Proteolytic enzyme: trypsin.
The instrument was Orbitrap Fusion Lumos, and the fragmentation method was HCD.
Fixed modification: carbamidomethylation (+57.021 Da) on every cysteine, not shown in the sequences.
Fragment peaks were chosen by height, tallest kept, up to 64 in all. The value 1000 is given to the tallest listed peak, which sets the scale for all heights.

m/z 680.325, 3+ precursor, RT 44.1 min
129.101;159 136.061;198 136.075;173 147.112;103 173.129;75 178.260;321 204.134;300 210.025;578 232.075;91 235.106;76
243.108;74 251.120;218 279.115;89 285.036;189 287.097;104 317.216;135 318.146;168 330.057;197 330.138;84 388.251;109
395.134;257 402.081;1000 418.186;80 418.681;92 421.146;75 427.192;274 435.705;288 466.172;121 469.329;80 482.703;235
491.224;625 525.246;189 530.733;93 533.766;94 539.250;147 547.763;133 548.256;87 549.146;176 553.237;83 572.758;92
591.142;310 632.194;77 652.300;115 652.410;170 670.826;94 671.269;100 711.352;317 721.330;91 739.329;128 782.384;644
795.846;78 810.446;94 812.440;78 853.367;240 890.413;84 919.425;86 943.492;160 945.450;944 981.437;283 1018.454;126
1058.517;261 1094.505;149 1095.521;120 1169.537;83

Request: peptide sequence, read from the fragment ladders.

Neutral precursor mass: 2037.953 Da, from m/z 680.325 at charge 3+.

y series | from C-terminus | start H2O + H+ (19.018):
y1 147.112: +128.094 = K
y2 204.134: +57.022 = G
y3 317.216: +113.082 = L/I
y4 388.251: +71.035 = A
y6 711.352: +323.101 = maybe C(+57.02) + Y; order not shown
y7 782.384: +71.032 = A
y8 945.450: +163.066 = Y
y9 1058.517: +113.067 = L/I
Gap between the last y ion and the whole peptide (MH+): 980.44 = residues not identified by this step

The b series is read from the N-terminus and starts from a proton (1.007):
b(n) 553.237: +552.230 = residues not identified by this step
b(n) 652.300: +99.063 = V
b(n) 739.329: +87.029 = S
b(n) 853.367: +114.038 = N
b(n) 981.437: +128.070 = Q
b(n) 1094.505: +113.068 = L/I

That gives [gap 552.230]VSNQLYA[gap 323.101]ALGK; these steps do not settle the rest. Leu and Ile weigh the same, so both are written L.

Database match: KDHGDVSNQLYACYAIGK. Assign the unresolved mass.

552.230: KDHGD, 552.229 by calculation
323.101: C[+57.0215]Y, 323.094 by calculation
Its calculated mass is 2037.958 Da, and the precursor gives 2037.953.

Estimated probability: 0.99
What each peak is:
y1-H2O: 129.101
imm Y: 136.075
y1: 147.112
y2: 204.134
internal-AC: 232.075
internal-YA: 235.106
internal-NQ: 243.108
y3: 317.216
b6-NH3++: 318.146
internal-SNQ: 330.138
y4: 388.251
internal-YAC: 395.134
b8-H2O++: 418.186
b8-NH3++: 418.681
b8++: 427.192
internal-ACYA: 466.172
b9-NH3++: 482.703
b9++: 491.224
b10-NH3++: 539.250
b10++: 547.763
b5: 553.237
b6: 652.300
y6: 711.352
b7-H2O: 721.330
b7: 739.329
y7: 782.384
b8: 853.367
y8: 945.450
b9: 981.437
y9: 1058.517
b10: 1094.505